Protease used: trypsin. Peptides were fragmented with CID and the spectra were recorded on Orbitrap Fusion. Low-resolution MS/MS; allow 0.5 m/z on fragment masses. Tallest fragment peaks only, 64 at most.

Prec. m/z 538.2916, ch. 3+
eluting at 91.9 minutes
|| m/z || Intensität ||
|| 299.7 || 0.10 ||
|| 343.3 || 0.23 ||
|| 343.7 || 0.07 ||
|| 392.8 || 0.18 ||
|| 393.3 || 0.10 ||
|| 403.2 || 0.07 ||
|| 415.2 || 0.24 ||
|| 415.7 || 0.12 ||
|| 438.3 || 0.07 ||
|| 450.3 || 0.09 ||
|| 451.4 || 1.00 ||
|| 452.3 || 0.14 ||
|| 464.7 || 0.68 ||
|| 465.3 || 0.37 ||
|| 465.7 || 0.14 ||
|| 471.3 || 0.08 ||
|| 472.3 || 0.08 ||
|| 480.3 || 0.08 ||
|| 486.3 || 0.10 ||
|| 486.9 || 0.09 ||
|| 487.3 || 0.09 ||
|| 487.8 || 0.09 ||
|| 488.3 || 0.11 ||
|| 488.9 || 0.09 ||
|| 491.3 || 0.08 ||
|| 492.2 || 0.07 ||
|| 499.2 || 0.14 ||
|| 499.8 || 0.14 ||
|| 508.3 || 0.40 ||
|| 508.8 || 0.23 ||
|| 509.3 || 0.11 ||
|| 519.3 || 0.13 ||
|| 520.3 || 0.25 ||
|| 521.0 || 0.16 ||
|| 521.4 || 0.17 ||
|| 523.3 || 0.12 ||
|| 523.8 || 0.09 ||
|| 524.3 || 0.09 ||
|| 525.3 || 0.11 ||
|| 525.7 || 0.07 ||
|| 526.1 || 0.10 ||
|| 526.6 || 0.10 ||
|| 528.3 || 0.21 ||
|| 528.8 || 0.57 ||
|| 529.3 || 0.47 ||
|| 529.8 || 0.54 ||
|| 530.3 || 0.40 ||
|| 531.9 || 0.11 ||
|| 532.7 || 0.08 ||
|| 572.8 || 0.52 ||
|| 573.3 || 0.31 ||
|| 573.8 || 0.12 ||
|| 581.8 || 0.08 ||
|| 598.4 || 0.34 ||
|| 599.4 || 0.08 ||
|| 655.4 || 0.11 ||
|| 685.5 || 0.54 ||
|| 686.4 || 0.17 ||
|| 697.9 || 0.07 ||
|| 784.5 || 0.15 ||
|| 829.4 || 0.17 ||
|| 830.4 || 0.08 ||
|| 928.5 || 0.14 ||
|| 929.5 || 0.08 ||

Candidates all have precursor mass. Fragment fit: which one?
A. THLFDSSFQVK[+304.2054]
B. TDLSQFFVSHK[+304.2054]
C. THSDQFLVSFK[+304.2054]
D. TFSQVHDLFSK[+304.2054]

Option C: THSDQFLVSFK[+304.2054].

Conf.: very strong
Labelled peaks:
m/z 451.4: y1
m/z 464.7: b8++
m/z 685.5: y3
m/z 572.8: b10-H2O++
m/z 508.3: b9++
m/z 598.4: y2
m/z 415.2: b7++
m/z 343.3: y3++
m/z 392.8: y4++
m/z 686.4: y3 13C
m/z 829.4: b7
m/z 784.5: y4
m/z 452.3: y1 13C
m/z 928.5: b8
m/z 299.7: y2++
m/z 830.4: b7 13C
m/z 599.4: y2 13C
m/z 581.8: b10++
m/z 929.5: b8 13C